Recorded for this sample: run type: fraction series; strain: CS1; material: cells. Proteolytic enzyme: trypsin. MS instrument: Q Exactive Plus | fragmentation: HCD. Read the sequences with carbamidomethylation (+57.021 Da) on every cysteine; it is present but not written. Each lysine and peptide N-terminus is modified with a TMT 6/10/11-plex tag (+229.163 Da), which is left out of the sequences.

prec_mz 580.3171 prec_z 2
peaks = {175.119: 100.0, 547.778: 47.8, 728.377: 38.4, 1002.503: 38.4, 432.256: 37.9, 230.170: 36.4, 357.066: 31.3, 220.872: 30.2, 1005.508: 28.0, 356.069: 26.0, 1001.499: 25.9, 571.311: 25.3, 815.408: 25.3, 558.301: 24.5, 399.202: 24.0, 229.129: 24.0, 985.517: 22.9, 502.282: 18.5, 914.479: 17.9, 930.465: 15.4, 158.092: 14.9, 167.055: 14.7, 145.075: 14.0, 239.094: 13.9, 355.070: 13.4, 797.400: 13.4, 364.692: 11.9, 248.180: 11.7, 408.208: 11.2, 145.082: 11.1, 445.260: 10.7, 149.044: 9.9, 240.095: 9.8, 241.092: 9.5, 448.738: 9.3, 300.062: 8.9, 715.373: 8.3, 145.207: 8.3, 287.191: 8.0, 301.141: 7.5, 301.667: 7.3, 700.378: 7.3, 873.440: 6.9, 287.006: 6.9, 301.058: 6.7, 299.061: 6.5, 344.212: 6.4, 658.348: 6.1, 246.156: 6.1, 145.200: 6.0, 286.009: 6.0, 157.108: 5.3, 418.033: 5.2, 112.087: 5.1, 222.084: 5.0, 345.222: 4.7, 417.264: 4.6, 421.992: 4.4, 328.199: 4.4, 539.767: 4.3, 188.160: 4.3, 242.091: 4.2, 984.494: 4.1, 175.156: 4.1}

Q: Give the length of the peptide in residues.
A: Residues: 10.

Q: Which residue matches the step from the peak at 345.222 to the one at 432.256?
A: gap=87.034; residue=serine (S); residue mass=87.032

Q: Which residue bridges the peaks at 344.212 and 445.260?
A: Gap 101.048: threonine (T), residue mass 101.048.

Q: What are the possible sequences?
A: GGTGPESVAR
Posterior probability: 99%

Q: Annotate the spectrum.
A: y1 at 175.119 | y2 at 246.156 | y3 at 345.222 | y4 at 432.256 | y6 at 658.348 | y7 at 715.373 | y9 at 873.440 | b1 at 287.191 | b2 at 344.212 | b3 at 445.260 | b4 at 502.282 | b6 at 728.377 | b7 at 815.408 | b8 at 914.479 | b9 at 985.517 | y1-H2O at 157.108 | y1-NH3 at 158.092 | y2-NH3 at 229.129 | y3-NH3 at 328.199 | b7-H2O at 797.400 | a3 at 417.264 | a6 at 700.378 | p-H2O++ at 571.311 | immonium R-NH3 at 112.087 | whole tag at 230.170

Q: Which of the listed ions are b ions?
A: b1, b2, b3, b4, b6, b7, b8 and b9.